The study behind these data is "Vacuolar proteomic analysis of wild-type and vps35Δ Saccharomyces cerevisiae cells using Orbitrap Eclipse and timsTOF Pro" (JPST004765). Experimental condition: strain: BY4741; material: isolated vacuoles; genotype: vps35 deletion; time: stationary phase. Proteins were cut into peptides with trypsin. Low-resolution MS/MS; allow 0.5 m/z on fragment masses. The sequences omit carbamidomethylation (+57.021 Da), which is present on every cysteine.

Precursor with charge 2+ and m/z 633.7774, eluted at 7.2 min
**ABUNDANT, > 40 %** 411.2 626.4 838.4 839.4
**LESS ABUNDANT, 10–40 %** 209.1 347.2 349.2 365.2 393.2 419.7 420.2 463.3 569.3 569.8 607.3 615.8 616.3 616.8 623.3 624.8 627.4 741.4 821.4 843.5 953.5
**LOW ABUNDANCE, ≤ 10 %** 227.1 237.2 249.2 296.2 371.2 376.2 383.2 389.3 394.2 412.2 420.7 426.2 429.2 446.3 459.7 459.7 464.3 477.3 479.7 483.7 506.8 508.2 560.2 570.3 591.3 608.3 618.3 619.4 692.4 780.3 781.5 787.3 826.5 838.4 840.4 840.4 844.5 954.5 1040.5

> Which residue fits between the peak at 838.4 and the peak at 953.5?
The difference is 115.1, which corresponds to aspartate (D), residue mass 115.0.

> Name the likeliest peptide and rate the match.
{"EPSDPDYNTTK": 0.99}

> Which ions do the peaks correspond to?
- y(3), 349.2
- y(4), 463.3
- y(5), 626.4
- y(6), 741.4
- y(6)++, 371.2
- y(7), 838.4
- y(7)++, 419.7
- y(8), 953.5
- y(8)++, 477.3
- y(9), 1040.5
- y(10)++, 569.3
- b(2), 227.1
- b(4), 429.2
- y(4)-NH3, 446.3
- y(7)-NH3, 821.4
- b(2)-H2O, 209.1
- b(3)-H2O, 296.2
- b(4)-H2O, 411.2
- b(5)-H2O, 508.2
- b(6)-H2O, 623.3
- prec-H2O++, 624.8
- y(4) iso1, 464.3
- y(5) iso1, 627.4
- y(8) iso1, 954.5

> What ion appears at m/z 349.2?
At m/z 349.2: y(3), corresponding to the last 3 residues (TTK), charge 1+.

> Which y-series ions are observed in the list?
y3, y4, y5, y6, y7, y8, y9 and y10.

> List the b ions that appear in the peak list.
b2 and b4.

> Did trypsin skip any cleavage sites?
No site was missed.